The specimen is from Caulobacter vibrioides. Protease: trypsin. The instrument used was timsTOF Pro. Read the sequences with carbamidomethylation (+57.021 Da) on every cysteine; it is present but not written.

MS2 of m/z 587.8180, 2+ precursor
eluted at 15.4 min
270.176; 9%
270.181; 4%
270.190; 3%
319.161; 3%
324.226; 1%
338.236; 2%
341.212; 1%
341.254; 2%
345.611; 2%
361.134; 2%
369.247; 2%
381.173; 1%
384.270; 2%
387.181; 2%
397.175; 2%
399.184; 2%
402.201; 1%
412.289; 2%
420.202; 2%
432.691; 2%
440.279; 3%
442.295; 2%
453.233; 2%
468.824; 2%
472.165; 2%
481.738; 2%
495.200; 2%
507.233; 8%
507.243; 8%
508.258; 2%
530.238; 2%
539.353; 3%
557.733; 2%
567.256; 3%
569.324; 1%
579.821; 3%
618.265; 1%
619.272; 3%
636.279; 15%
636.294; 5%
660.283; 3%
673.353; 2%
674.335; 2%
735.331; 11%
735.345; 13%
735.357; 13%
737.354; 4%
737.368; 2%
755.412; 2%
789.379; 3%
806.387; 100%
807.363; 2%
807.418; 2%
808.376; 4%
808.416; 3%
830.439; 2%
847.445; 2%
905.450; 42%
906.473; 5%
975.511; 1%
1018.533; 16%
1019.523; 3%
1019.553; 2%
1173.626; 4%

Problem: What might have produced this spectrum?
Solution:
1) GVLVAVESTGDK: 99%

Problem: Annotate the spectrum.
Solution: 270.181: b3 | 319.161: y3 | 341.254: a4 | 361.134: STGD internal | 369.247: b4 | 402.201: y4-H2O | 412.289: a5 | 420.202: y4 | 440.279: b5 | 453.233: y9(2+) | 507.243: y5 | 539.353: b6 | 618.265: y6-H2O | 636.279: y6 | 735.357: y7 | 806.387: y8 | 905.450: y9 | 1018.533: y10

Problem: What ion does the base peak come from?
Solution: You are looking at y8 at m/z 806.387, which corresponds to the last 8 residues (AVESTGDK), charge 1+.

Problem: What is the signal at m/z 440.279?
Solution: The ion observed at m/z 440.279 is b5. It represents the first 5 residues (GVLVA), charge 1+.

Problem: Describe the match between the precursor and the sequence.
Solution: The calculated m/z equals 587.8193; accordingly, the error equals -2.3 ppm.